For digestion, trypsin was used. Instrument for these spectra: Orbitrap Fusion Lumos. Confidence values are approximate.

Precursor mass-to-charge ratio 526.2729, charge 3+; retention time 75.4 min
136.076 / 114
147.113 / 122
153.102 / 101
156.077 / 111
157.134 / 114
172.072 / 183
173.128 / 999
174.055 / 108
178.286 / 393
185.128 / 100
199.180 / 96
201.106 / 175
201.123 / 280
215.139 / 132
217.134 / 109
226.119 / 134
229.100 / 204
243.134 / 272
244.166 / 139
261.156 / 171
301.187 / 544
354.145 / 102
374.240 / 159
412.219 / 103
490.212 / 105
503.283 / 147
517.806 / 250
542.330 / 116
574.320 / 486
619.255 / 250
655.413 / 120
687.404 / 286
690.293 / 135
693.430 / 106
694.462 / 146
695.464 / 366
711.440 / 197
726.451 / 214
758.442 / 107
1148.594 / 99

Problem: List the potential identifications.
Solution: TVPMFNEALAELNK
Assignment confidence: confident, 99%

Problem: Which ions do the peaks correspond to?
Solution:
147.113 y1
261.156 y2
374.240 y3
503.283 y4
574.320 y5
687.404 y6
758.442 y7
1148.594 y10
201.123 b2
173.128 a2
490.212 PMFN internal
619.255 PMFNE internal
690.293 PMFNEA internal